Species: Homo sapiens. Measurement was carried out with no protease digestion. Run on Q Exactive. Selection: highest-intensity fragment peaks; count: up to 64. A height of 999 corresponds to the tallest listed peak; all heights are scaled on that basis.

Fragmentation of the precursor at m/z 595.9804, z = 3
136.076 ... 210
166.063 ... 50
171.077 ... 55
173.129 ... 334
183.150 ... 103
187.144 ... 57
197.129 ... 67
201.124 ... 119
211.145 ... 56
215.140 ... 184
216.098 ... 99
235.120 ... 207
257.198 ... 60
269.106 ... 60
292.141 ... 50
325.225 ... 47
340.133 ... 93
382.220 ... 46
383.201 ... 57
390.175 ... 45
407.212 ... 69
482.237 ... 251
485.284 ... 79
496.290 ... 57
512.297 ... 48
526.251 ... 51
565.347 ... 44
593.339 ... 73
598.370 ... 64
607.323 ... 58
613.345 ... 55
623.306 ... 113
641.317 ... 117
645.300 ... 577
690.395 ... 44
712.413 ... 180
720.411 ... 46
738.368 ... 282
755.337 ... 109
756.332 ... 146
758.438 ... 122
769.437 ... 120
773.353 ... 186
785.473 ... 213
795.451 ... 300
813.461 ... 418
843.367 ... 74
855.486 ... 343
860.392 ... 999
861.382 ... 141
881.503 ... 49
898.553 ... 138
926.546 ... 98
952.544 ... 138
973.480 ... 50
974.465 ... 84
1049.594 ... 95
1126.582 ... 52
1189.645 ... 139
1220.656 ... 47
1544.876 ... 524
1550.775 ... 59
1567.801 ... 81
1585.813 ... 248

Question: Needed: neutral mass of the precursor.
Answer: Applying (m/z − 1.00728) × 3 yields 1784.919 Da.

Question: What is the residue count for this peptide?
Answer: Peptide length = 15 residues.

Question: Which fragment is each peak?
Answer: 482.24 [y4] | 645.30 [y5 +Y] | 773.35 [y6 +Q] | 860.39 [y7 +S] | 973.48 [y8 +L] | 1585.81 [y13] | 201.12 [b2 +SL] | 485.28 [b4 +QR] | 598.37 [b5 +L] | 712.41 [b6 +N] | 813.46 [b7 +T] | 926.55 [b8 +L] | 756.33 [y6-NH3] | 843.37 [y7-NH3] | 1567.80 [y13-H2O] | 795.45 [b7-H2O] | 173.13 [a2] | 898.55 [a8] | 187.14 [internal TL-CO] | 197.13 [internal TL-H2O] | 215.14 [internal TL] | 216.10 [internal NT] | 512.30 [internal QRLN] | 136.08 [imm(Y)]

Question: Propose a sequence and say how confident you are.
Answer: SLQRLNTLSQYSRYG (99%)

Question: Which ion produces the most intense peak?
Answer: m/z 860.392 corresponds to y7, i.e. the last 7 residues (SQYSRYG), charge 1+.